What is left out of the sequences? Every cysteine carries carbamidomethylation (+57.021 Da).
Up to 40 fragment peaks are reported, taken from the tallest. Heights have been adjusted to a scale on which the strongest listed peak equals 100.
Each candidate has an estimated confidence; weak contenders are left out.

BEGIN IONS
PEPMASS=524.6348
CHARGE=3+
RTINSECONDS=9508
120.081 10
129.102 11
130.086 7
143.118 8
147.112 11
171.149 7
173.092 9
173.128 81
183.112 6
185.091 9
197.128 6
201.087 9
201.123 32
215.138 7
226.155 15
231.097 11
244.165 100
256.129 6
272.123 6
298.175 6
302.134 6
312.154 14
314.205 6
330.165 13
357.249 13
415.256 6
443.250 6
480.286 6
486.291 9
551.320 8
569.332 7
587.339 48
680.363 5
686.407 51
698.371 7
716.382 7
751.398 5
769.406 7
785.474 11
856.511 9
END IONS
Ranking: {"SLLTTAEAVVTEIPK": "almost certain, 99%"}
Mods: none | Formula: C70H122N16O24 | Monoisotopic mass: 1570.8818 Da | Mass error: +0.5 ppm | Intensity explained: 88% | Backbone bonds with an ion: 11 of 14 | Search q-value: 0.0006 | Neutral mass: 1570.883 Da
Matched peaks: y1-H2O = 129.102 | y1-NH3 = 130.086 | y1 = 147.112 | TA internal = 173.092 | a2 = 173.128 | b2-H2O = 183.112 | LT-H2O internal = 197.128 | AE internal = 201.087 | b2 = 201.123 | LT internal = 215.138 | y2-H2O = 226.155 | TE internal = 231.097 | y2 = 244.165 | AEA internal = 272.123 | TAE internal = 302.134 | VTE-H2O internal = 312.154 | b3 = 314.205 | VTE internal = 330.165 | y3 = 357.249 | b4 = 415.256 | VTEI internal = 443.250 | y4 = 486.291 | b6-H2O = 569.332 | b6 = 587.339 | y6 = 686.407 | b7-H2O = 698.371 | b7 = 716.382 | b8-H2O = 769.406 | y7 = 785.474 | y8 = 856.511

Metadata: This sample is of Mus musculus origin. Sample details: genotype: wild type. The protease here was trypsin. The spectra come from Q Exactive Plus, and fragmentation was by HCD.